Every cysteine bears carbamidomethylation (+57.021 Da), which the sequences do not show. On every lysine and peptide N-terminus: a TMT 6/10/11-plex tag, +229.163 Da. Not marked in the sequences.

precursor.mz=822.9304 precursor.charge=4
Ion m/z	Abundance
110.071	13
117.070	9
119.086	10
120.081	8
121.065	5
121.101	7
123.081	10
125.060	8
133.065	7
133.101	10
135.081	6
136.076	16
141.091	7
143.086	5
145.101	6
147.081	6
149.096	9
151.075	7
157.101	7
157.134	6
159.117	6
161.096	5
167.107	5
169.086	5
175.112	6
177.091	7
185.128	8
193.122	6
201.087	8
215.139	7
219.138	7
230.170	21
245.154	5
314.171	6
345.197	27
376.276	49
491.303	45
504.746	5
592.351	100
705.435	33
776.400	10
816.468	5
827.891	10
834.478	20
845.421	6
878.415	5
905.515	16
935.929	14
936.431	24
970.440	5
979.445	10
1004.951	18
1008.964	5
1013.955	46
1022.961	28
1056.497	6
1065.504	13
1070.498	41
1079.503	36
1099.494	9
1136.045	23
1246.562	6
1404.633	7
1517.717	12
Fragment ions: [(376.276, "y1"), (491.303, "y2"), (592.351, "y3"), (705.435, "y4"), (834.478, "y5"), (905.515, "y6"), (345.197, "b1"), (776.400, "b6"), (936.431, "b7"), (1099.494, "b8"), (1246.562, "b9"), (1404.633, "b11"), (1517.717, "b12"), (827.891, "b13++"), (878.415, "b14++"), (935.929, "b15++"), (979.445, "b16++"), (1022.961, "b17++"), (1079.503, "b18++"), (1136.045, "b19++"), (816.468, "y5-H2O"), (970.440, "b16-H2O++"), (1013.955, "b17-H2O++"), (1070.498, "b18-H2O++"), (157.134, "internal-LA-CO"), (185.128, "internal-LA"), (201.087, "internal-AE"), (215.139, "internal-TI"), (314.171, "internal-LAE"), (110.071, "immonium H"), (120.081, "immonium F"), (136.076, "immonium Y"), (230.170, "tag ion")]
Interpretation: N[Deamidated]GTTTACYFGTIHTDSSLILAEITDK - very strong, 99%
Chemical formula: C138[13C]8H232N32[15N]2O49S; Monoisotopic mass: 3287.6637 Da; Explained intensity: 75%; Backbone bonds with an ion: 20 of 25; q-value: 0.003

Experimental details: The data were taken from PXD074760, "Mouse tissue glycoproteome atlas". Sample origin: Mus musculus. This study builds a tissue-resolved N-glycoproteome and proteome atlas of adult male and female C57BL/6N mice across 19 tissues to find sex-linked glycosylation differences. For each tissue, digests from five male and five female mice plus a pooled reference were TMT11plex-labelled, then analysed as HILIC-enriched glycopeptide and unenriched peptide fractions. Peptides were produced with trypsin as the protease. Which instrument and fragmentation? Orbitrap Exploris 240 and HCD.